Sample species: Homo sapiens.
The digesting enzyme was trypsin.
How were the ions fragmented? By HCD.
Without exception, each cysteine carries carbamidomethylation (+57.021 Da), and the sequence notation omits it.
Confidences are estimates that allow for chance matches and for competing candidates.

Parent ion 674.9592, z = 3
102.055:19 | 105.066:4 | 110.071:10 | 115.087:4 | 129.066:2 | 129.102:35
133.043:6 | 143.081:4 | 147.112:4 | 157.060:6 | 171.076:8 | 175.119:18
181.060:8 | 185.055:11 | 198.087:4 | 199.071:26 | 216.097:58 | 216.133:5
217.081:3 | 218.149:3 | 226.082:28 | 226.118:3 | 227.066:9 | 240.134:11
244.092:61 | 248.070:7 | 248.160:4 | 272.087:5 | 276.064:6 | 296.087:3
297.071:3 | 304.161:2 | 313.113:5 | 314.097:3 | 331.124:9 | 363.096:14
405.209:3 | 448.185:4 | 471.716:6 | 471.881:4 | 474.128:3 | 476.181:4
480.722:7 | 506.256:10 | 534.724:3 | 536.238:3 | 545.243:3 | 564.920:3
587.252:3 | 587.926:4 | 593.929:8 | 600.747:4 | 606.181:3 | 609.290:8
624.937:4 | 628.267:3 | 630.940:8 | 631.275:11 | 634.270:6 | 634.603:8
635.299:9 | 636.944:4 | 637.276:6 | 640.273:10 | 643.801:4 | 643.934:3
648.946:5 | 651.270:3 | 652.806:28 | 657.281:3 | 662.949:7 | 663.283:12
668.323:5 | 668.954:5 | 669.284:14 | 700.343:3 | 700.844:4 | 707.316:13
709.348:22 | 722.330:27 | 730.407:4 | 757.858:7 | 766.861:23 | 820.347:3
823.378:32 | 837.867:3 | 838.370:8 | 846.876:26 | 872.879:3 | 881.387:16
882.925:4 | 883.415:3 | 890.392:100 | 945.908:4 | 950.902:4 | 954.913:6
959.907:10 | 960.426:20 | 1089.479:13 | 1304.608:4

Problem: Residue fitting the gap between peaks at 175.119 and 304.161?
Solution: Delta = 129.042; match: glutamate (E) (residue mass 129.043).

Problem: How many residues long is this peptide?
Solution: The peptide is 17 residues long.

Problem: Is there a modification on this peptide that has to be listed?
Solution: Nope.

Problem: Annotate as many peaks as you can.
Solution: 175.12 (y_1 +R), 304.16 (y_2 +E), 405.21 (y_3 +T), 506.26 (y_4 +T), 635.30 (y_5 +E), 722.33 (y_6 +S), 823.38 (y_7 +T), 480.72 (y_8++ +H), 1089.48 (y_9 +E), 545.24 (y_9++), 609.29 (y_10++ +K), 1304.61 (y_11 +S), 652.81 (y_11++), 709.35 (y_12++ +I), 766.86 (y_13++ +D), 846.88 (y_14++ +C), 564.92 (y_14+++), 890.39 (y_15++ +S), 593.93 (y_15+++), 954.91 (y_16++ +E), 636.94 (y_16+++), 244.09 (b_2 +NE), 331.12 (b_3 +S), 606.18 (b_5 +CD), 600.75 (b_10++), 651.27 (b_11++ +T), 471.72 (y_8-H2O++), 536.24 (y_9-H2O++), 643.80 (y_11-H2O++), 700.34 (y_12-H2O++), 757.86 (y_13-H2O++), 837.87 (y_14-H2O++), 838.37 (y_14-NH3++), 881.39 (y_15-H2O++), 945.91 (y_16-H2O++), 226.08 (b_2-H2O), 227.07 (b_2-NH3), 313.11 (b_3-H2O), 314.10 (b_3-NH3), 474.13 (b_4-NH3), 216.10 (a_2), 668.95 (precursor-H2O+++), 669.28 (precursor-NH3+++), 199.07 (internal ES-H2O), 216.13 (internal SK), 217.08 (internal ES), 248.07 (internal SC), 276.06 (internal CD), 363.10 (internal SCD), 476.18 (internal SCDI), 102.06 (immonium E), 110.07 (immonium H), 133.04 (immonium C(cam)), 637.28 (y_16+++ isotope), 700.84 (y_12-H2O++ isotope)

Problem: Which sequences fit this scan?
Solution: NESCDISKEHTSETTER
Chance of being right: 99%
Other contenders: none close